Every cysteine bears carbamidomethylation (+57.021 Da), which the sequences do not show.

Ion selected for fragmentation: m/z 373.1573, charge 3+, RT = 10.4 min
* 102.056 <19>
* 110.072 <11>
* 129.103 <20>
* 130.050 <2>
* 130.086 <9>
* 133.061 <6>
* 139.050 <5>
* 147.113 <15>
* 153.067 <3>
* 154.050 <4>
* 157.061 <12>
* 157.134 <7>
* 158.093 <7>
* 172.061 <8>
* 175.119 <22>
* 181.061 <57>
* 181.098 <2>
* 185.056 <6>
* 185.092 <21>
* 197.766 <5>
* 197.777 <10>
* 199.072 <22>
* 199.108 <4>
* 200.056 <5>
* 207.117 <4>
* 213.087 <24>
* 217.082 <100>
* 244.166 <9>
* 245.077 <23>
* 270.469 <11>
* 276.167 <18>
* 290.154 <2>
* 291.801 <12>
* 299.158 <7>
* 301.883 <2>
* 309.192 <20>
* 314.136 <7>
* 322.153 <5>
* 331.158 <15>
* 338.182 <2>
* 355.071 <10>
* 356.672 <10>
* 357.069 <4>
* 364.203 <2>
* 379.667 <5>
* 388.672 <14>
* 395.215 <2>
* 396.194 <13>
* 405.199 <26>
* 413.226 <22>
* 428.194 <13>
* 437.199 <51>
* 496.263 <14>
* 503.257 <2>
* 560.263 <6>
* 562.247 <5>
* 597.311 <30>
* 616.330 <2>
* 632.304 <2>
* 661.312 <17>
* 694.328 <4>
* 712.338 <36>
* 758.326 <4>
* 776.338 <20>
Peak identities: 102.06 (E immonium); 110.07 (H immonium); 158.09 (y1-NH3); 175.12 (y1); 185.09 (internal PD-CO); 207.12 (y3^2); 213.09 (internal PD); 217.08 (a2); 245.08 (b2); 276.17 (y2); 291.80 (y7^3); 299.16 (y5-CH4SO^2); 314.14 (a3); 322.15 (y5-H2O^2); 331.16 (y5^2); 356.67 (y6-CH4SO^2); 379.67 (y6-H2O^2); 388.67 (y6^2); 395.22 (y3-H2O); 405.20 (y7-CH4SO^2); 413.23 (y3); 428.19 (y7-H2O^2); 437.20 (y7^2); 496.26 (y4-CH4SO); 560.26 (y4); 597.31 (y5-CH4SO); 661.31 (y5); 712.34 (y6-CH4SO); 758.33 (y6-H2O); 776.34 (y6)
Call: DEPDTM(ox)HTR (very strong)
Elemental formula: C43H68N14O19S
Precursor mass error: -0.5 ppm
Share of listed intensity explained: 65%
Observed mass: 1116.450 Da
Stretches of unproven order: D1-E2

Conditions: Source organism: Homo sapiens. Conditions of this sample: material: saliva; clinical group: healthy; fraction: 3. Digestion: trypsin. Note that fragmentation was by HCD.